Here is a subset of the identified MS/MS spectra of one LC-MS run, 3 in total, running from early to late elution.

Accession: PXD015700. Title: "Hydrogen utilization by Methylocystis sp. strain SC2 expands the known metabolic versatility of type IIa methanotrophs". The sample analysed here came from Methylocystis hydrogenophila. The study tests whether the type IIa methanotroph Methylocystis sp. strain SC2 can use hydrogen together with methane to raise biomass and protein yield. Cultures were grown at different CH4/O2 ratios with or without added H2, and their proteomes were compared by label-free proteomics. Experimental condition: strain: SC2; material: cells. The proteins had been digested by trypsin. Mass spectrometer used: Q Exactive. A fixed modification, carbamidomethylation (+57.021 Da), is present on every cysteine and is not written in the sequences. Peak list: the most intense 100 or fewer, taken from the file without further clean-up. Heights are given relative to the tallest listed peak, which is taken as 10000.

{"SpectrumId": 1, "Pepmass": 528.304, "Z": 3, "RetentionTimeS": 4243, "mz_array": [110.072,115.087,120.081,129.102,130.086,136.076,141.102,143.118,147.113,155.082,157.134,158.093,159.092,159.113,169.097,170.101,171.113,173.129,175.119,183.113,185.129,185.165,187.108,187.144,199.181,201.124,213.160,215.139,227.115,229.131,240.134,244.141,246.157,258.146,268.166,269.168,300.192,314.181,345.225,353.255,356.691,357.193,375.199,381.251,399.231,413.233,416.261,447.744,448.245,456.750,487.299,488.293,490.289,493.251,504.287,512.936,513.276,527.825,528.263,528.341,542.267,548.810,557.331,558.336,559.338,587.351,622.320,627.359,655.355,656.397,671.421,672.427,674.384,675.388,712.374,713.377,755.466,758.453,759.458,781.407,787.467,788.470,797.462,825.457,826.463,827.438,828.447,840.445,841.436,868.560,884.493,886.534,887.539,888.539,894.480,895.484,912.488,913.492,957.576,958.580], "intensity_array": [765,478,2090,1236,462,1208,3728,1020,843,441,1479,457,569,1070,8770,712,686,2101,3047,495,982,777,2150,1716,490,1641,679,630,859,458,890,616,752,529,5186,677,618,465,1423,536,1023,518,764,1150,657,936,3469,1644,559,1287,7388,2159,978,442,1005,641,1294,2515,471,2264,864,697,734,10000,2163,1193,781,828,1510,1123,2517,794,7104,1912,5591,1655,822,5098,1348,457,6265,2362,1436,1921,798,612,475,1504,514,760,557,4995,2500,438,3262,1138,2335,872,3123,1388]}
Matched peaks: y1 (175.119); y2 (246.157); y3 (345.225); y4 (416.261); y5 (487.299); y6 (558.336); y7 (671.421); y8 (758.453); b2 (244.141); b6 (542.267); b7 (655.355); b8 (712.374); b8++ (356.691); b9 (825.457); b9++ (413.233); b10 (912.488); b10++ (456.750); b12++ (548.810); y1-NH3 (158.093); y2-NH3 (229.131); b2-NH3 (227.115); b10-H2O (894.480); b10-H2O++ (447.744); b11-H2O++ (504.287); a7 (627.359); a9 (797.462); a10 (884.493); int SGL-H2O (240.134); int SGL (258.146); b8++ M+1 (357.193); b10-H2O++ M+1 (448.245); y6 M+1 (559.338); y7 M+1 (672.427); b8 M+1 (713.377); y8 M+1 (759.458); b9 M+1 (826.463); b10-H2O M+1 (895.484); b10 M+1 (913.492)
Best candidate: SRPGSGLGLSLAAAVAR, high

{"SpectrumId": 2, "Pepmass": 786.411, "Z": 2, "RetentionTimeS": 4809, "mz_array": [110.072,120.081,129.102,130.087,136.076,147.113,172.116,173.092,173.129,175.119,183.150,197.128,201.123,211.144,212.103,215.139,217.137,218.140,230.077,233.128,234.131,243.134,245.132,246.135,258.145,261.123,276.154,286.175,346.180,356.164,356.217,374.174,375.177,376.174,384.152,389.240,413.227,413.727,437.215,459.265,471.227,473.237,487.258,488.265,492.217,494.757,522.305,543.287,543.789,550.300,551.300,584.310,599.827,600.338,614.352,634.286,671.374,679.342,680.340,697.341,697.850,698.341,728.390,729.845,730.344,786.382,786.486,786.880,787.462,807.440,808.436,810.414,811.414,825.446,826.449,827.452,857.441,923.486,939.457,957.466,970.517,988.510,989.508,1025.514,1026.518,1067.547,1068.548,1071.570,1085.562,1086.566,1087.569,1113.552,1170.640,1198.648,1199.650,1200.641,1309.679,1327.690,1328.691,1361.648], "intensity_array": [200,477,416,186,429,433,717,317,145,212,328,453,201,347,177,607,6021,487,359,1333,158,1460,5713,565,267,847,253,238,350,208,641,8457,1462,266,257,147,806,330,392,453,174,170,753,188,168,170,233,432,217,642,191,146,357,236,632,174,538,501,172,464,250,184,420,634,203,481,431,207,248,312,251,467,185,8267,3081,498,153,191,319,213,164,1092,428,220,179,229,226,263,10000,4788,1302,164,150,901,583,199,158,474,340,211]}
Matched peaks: y1 (147.113); y2 (276.154); y3 (389.240); y5 (614.352); y6 (671.374); y7 (728.390); y8 (825.446); y8++ (413.227); y9 (988.510); y9++ (494.757); y10 (1085.562); y10++ (543.287); y11 (1198.648); y11++ (599.827); y12 (1327.690); b2 (245.132); b3 (374.174); b4 (487.258); b5 (584.310); y1-H2O (129.102); y1-NH3 (130.087); y2-H2O (258.145); y8-H2O (807.440); y10-H2O (1067.547); y12-H2O (1309.679); b3-H2O (356.164); a2 (217.137); a3 (346.180); a4 (459.265); int LP-CO (183.150); int LP (211.144); int PGG (212.103); int LE-CO (215.139); int PY-CO (233.128); int LE (243.134); int PY (261.123); int LEL (356.217); int PGGPQ (437.215); int PGGPQI (550.300); Imm-Y (136.076); a2 M+1 (218.140); int PY-CO M+1 (234.131); b2 M+1 (246.135); b3 M+1 (375.177); y8++ M+1 (413.727); b4 M+1 (488.265); y10++ M+1 (543.789); int PGGPQI M+1 (551.300); y8-H2O M+1 (808.436); y8 M+1 (826.449); y8 M+2 (827.452); y9 M+1 (989.508); y10-H2O M+1 (1068.548); y10 M+1 (1086.566); y10 M+2 (1087.569); y11 M+1 (1199.650); y12 M+1 (1328.691)
Best candidate: MLELPYPGGPQIEK, high

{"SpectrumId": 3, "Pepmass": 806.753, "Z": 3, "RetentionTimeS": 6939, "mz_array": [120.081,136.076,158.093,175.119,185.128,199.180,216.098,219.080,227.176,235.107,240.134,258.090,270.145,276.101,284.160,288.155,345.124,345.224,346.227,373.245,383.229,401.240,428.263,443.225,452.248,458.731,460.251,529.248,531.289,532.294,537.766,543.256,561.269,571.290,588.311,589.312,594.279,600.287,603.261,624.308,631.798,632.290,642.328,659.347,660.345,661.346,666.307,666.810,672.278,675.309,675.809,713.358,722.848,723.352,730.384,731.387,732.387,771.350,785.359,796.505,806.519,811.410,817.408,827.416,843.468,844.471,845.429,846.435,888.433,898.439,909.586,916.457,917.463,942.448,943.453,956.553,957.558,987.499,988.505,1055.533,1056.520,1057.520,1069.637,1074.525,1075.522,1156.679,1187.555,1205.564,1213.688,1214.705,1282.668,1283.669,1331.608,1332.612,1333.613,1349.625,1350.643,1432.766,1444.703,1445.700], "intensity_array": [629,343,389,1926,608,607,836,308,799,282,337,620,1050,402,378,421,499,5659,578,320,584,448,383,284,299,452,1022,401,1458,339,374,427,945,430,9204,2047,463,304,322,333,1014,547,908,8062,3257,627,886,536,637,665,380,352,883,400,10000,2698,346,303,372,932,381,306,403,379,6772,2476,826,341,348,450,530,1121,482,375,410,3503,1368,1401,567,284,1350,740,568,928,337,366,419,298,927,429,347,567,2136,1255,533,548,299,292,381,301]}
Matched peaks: y1 (175.119); y3 (345.224); y4 (460.251); y5 (531.289); y6 (588.311); y7 (659.347); y8 (730.384); y9 (843.468); y10 (956.553); y11 (1069.637); y12 (1156.679); y13 (1213.688); b3 (288.155); b4 (401.240); b5 (561.269); b9 (916.457); b10 (987.499); b11 (1074.525); b12 (1205.564); b14 (1349.625); y1-NH3 (158.093); y4-NH3 (443.225); y8-NH3 (713.358); b3-H2O (270.145); b4-H2O (383.229); b5-H2O (543.256); b6-H2O (642.328); b8-H2O (827.416); b9-H2O (898.439); b11-H2O (1056.520); b12-H2O (1187.555); b14-H2O (1331.608); b15-H2O (1444.703); a4 (373.245); int LA (185.128); int LL-CO (199.180); int SM (219.080); int LL (227.176); int SMG-H2O (258.090); int SMG (276.101); y3 M+1 (346.227); y5 M+1 (532.294); y6 M+1 (589.312); y7 M+1 (660.345); y7 M+2 (661.346); y8 M+1 (731.387); y8 M+2 (732.387); y9 M+1 (844.471); b9 M+1 (917.463); y10 M+1 (957.558); b10 M+1 (988.505); b11-H2O M+1 (1057.520); b11 M+1 (1075.522); b14-H2O M+1 (1332.612); b14-H2O M+2 (1333.613); b15-H2O M+1 (1445.700)
Best candidate: VSTLCVGQAASMGSLLLAAGADGLR, high